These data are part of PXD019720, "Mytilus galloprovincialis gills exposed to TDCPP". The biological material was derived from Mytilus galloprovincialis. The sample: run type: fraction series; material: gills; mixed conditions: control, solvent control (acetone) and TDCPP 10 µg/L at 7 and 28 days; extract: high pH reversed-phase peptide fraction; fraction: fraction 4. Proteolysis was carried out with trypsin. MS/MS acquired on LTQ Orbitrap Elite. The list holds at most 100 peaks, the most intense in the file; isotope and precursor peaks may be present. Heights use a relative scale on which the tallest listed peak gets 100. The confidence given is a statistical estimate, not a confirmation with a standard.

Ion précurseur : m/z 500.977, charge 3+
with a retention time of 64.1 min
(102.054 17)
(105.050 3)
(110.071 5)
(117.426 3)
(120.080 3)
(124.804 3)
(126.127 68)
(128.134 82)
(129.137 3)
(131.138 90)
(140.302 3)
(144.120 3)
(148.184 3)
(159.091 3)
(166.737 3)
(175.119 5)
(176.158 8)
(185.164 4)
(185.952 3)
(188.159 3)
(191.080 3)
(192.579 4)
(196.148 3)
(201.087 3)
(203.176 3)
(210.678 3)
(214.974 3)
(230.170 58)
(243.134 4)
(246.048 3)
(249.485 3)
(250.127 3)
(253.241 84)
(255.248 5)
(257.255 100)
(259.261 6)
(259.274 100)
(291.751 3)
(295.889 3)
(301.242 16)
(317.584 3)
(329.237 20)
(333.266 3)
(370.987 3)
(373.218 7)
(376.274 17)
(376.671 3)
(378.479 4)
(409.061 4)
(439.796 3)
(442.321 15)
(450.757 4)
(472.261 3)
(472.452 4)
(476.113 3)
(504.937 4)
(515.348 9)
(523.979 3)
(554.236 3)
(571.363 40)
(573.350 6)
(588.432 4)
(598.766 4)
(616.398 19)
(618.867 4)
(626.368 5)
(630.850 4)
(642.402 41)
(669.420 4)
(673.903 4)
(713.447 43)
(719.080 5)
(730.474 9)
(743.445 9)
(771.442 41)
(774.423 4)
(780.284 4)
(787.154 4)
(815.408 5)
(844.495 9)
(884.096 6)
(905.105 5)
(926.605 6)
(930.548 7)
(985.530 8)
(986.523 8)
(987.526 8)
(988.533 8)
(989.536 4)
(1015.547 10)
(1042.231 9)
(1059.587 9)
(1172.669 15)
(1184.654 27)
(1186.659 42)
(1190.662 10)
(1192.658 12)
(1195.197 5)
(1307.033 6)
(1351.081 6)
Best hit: [+229.1629]-VIEAEPTRK[+229.1629]
Reliability: almost certain
Mods: a TMT 6/10/11-plex tag on the N-terminus and a TMT 6/10/11-plex tag on K9
Formula: C61[13C]8H119N15[15N]2O19
Explained intensity: 48%
Cleavages seen: 6 of 8
Protein: RRM domain-containing protein (MGAL_10B062529, A0A8B6EXY4)
Location: 523-531
Taxon: Mytilus galloprovincialis
Measured neutral mass: 1499.909 Da
Peaks accounted for: 102.05 is imm E; 126.13 is tag reporter; 128.13 is tag reporter; 129.14 is tag reporter; 131.14 is tag reporter; 230.17 is tag ion; 301.24 is a1+; 329.24 is b1+; 376.27 is y1+; 442.32 is b2+; 515.35 is y2-NH3+; 571.36 is b3+; 616.40 is y3-NH3+; 642.40 is b4+; 713.45 is y4-NH3+; 730.47 is y4+; 743.45 is a5+; 771.44 is b5+; 930.55 is y6+; 1059.59 is y7+; 1172.67 is y8+